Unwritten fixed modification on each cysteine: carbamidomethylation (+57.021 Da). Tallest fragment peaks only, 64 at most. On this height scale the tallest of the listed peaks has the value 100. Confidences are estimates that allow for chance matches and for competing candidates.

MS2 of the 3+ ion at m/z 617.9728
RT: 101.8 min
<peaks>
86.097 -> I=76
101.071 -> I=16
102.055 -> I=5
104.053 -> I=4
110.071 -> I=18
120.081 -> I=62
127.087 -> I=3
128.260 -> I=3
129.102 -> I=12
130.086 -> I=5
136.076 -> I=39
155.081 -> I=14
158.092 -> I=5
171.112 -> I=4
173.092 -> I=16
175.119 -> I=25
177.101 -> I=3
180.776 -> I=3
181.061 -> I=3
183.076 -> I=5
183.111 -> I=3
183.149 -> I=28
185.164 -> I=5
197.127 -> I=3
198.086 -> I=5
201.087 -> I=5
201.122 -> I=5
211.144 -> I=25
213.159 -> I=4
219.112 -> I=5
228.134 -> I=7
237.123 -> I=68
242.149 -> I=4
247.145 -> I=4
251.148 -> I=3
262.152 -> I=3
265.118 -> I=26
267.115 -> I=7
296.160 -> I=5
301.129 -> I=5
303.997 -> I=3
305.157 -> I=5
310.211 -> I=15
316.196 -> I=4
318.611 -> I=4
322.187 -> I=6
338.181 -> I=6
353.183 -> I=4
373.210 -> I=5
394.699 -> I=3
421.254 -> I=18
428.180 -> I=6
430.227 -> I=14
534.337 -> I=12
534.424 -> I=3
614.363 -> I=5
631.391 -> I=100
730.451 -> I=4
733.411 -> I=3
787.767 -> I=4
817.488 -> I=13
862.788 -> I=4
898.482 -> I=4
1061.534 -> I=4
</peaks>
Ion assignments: [(175.119, "y1 +R"), (322.187, "y2 +F"), (421.254, "y3 +V"), (534.337, "y4 +I"), (631.391, "y5 +P"), (316.196, "y5^2+"), (730.451, "y6 +V"), (817.488, "y7 +S"), (265.118, "b2 +TY"), (428.180, "b3 +Y"), (158.092, "y1-17"), (305.157, "y2-17"), (614.363, "y5-17"), (237.123, "a2"), (183.149, "int. PI-28"), (185.164, "int. IV-28"), (197.127, "int. VP"), (211.144, "int. PI"), (213.159, "int. IV"), (247.145, "int. VF"), (310.211, "int. VPI"), (86.097, "L/I immonium"), (101.071, "Q immonium"), (104.053, "M immonium"), (120.081, "F immonium"), (136.076, "Y immonium")]
Leading candidate: TYYMSGGFQSVPIVFR - very strong
Modified residues: none
Precursor mass error: -3.2 ppm
Matched intensity: 73%
Cleavages seen: 9 of 15
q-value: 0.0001
Protein: Pyruvate dehydrogenase E1 component subunit beta (PDHB, A0ABI7YSZ8)
Residues: 130-145
Protein's organism: Felis catus
Observed mass: 1850.897 Da
Order not fixed by the main ion series: T1-Y2, M4-Q9

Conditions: In terms of species, the sample is from Felis catus. Sample details: material: brain tissue; health: healthy. Digested with trypsin. MS/MS on Q Exactive HF, fragmentation by HCD.